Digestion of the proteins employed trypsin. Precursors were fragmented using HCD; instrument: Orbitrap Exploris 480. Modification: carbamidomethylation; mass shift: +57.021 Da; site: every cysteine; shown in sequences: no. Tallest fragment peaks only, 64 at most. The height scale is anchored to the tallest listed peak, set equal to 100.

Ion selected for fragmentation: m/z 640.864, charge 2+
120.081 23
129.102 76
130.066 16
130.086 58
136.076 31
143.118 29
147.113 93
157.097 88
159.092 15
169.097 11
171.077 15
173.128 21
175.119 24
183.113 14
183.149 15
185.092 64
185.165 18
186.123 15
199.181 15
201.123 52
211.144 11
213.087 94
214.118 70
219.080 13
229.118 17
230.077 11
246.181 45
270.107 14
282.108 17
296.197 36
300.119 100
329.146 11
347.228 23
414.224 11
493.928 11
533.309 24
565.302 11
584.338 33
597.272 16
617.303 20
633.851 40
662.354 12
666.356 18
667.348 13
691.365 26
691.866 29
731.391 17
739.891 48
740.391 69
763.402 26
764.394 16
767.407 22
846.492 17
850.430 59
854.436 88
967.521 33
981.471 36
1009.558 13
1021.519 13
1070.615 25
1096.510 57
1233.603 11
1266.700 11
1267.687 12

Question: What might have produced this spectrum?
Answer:
* LSLISTGTIGYR - 99%

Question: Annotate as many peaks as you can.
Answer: 136.08 -> Imm-Y | 173.13 -> a2 | 175.12 -> y1 | 183.11 -> b2-H2O | 201.12 -> b2 | 296.20 -> b3-H2O | 666.36 -> y6 | 767.41 -> y7 | 854.44 -> y8 | 967.52 -> y9

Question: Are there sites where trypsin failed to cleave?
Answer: None were missed.

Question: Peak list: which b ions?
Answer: b2.

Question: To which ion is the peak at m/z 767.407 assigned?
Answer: That peak, m/z 767.407, is y7: the last 7 residues (TGTIGYR), charge 1+.